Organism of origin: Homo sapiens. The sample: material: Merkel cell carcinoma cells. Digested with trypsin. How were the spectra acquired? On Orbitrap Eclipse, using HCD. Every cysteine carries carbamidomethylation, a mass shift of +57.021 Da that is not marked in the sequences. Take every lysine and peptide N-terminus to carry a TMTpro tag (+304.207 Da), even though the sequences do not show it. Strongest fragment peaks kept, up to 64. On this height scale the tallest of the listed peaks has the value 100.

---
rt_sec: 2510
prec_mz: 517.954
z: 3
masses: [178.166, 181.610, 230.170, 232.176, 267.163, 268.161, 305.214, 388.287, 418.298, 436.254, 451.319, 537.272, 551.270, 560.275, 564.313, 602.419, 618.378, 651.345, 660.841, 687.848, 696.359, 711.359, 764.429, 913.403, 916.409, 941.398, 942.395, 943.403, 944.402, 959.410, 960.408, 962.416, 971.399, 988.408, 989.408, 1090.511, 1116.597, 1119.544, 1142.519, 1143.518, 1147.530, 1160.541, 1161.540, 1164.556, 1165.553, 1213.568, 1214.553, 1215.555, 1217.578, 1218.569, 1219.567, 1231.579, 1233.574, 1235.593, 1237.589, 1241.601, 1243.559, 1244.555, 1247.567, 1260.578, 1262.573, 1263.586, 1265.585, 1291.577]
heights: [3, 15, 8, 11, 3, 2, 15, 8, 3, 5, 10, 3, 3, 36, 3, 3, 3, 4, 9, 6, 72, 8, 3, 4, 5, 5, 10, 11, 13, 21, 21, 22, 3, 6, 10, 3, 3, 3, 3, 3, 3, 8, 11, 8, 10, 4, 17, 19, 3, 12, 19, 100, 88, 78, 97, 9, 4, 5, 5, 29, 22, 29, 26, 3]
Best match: MQSLWEK + a sodium ion in place of a proton (+21.982 Da) (site open) (40%)
Identified fragments:
451.319  y1
1116.597  y6
436.254  b1
564.313  b2
651.345  b3
764.429  b4
305.214  cleaved tag